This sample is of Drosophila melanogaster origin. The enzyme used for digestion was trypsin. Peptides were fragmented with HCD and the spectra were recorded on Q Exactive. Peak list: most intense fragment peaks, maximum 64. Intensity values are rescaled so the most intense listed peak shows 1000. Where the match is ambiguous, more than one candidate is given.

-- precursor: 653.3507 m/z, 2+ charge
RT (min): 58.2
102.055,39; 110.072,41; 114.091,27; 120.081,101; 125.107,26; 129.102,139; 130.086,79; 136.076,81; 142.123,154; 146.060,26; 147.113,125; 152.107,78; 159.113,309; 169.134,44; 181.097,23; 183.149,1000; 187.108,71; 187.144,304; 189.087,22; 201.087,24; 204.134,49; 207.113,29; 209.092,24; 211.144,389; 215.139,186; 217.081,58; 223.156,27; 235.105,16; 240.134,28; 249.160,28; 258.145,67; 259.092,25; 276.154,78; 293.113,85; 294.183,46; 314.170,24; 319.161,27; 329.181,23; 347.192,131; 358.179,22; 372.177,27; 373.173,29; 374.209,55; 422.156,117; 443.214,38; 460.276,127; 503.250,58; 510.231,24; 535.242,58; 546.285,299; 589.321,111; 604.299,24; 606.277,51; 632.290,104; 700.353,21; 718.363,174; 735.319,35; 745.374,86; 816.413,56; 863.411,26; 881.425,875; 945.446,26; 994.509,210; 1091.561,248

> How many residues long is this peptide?
It has 11 residues.

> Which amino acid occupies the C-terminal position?
K = lysine.

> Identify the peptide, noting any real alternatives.
1. LTPIYEELAQ[+0.9840]K (99%)

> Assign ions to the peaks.
183.149 is internal PI-CO; 881.425 is y7; 211.144 is internal PI; 187.144 is a2; 546.285 is y9^2; 1091.561 is y9; 994.509 is y8; 215.139 is b2; 718.363 is y6; 129.102 is y1-H2O; 347.192 is y3; 460.276 is y4; 147.113 is y1; 422.156 is internal YEE; 589.321 is y5; 632.290 is internal PIYEE; 745.374 is internal PIYEEL; 293.113 is internal YE; 136.076 is immonium Y; 130.086 is y1-NH3; 276.154 is y2; 258.145 is y2-H2O; 503.250 is internal PIYE; 535.242 is internal IYEE; 374.209 is internal PIY; 294.183 is b3-H2O; 102.055 is immonium E; 443.214 is internal EELA; 372.177 is internal EEL; 863.411 is y7-H2O; 259.092 is internal EE; 201.087 is internal AQ[+0.9840]; 314.170 is internal ELA; 329.181 is y3-H2O; 700.353 is y6-H2O

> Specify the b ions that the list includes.
b2.

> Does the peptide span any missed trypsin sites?
None were missed.